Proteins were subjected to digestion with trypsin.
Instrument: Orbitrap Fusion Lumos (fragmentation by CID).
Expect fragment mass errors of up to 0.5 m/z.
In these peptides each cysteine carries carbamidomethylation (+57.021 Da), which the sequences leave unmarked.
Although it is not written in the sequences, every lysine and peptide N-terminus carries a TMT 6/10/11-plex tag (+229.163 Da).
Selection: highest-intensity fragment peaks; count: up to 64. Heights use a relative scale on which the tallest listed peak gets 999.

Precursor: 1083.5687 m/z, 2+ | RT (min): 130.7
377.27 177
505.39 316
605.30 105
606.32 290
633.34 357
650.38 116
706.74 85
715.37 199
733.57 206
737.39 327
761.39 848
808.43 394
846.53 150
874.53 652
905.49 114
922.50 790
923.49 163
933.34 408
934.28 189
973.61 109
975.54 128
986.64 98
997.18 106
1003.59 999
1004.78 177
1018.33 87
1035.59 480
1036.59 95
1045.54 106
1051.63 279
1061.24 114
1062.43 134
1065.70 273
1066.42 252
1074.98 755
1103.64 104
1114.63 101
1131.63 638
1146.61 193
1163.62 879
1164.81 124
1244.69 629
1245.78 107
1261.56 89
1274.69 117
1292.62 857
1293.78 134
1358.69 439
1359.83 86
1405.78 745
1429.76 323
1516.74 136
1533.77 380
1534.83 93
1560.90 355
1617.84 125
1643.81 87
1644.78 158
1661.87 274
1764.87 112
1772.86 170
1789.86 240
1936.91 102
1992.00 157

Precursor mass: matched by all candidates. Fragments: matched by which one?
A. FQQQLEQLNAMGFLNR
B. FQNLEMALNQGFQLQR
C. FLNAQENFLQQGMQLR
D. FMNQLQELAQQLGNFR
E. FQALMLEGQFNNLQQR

A, peptide FQQQLEQLNAMGFLNR. Tally of matched b and y ions: 25 for A, 6 for B, 4 for C, 6 for D and 7 for E.

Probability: 0.99
Explained peaks: y5 (606.32) | y6 (737.39) | y7 (808.43) | y8 (922.50) | y9 (1035.59) | y10 (1163.62) | y11 (1292.62) | y12 (1405.78) | y13 (1533.77) | y14 (1661.87) | y15 (1789.86) | b1 (377.27) | b2 (505.39) | b3 (633.34) | b4 (761.39) | b5 (874.53) | b6 (1003.59) | b7 (1131.63) | b8 (1244.69) | b9 (1358.69) | b10 (1429.76) | b11 (1560.90) | b12 (1617.84) | b13 (1764.87) | b15 (1992.00) | y8-NH3 (905.49) | y10-NH3 (1146.61) | y11-H2O (1274.69) | y13-NH3 (1516.74) | y14-H2O (1643.81) | y14-NH3 (1644.78) | y15-NH3 (1772.86) | b6-NH3 (986.64) | b7-NH3 (1114.63) | a3 (605.30) | a5 (846.53) | a6 (975.54) | a7 (1103.64) | parent-H2O^2 (1074.98) | y8 isotope (923.49) | b6 isotope (1004.78) | y9 isotope (1036.59) | y10 isotope (1164.81) | b8 isotope (1245.78) | y11 isotope (1293.78) | b9 isotope (1359.83) | y13 isotope (1534.83)